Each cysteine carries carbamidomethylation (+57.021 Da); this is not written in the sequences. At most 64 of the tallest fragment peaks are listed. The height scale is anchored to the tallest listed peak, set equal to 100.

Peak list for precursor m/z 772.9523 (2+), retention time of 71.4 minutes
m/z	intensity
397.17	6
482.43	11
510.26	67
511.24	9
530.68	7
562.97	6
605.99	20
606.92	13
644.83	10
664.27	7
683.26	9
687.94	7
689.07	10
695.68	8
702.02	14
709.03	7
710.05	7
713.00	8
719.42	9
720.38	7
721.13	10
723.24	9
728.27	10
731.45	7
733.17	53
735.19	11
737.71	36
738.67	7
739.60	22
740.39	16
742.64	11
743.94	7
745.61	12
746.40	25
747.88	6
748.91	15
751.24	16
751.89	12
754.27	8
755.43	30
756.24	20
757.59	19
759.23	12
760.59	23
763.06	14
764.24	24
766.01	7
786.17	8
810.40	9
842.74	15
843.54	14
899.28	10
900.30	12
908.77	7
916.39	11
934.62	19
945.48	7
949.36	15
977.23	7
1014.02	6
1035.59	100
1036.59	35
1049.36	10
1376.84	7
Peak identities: b4 (397.17) | b5 (510.26) | b5 isotope (511.24) | b7 (664.27) | y14²⁺ (689.07) | b8 (735.19) | y15²⁺ (737.71) | prec-H2O²⁺ (764.24) | y8 (810.40) | y11 (1035.59) | y11 isotope (1036.59) | y14 (1376.84)
What it could be:
#1 APPMIPGAPVVGGLLR (confidence 99%)
Chemical formula: C71H121N19O17S
Mass error: -0.5 ppm
Backbone bonds with an ion: 6 of 15
Neutral mass: 1543.890 Da
Order not shown by the fragments: P3-M4, P6-G7, P9-R16

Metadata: Enzyme: trypsin. Ion dissociation was performed by CID. Fragment m/z values are accurate only to about 0.5.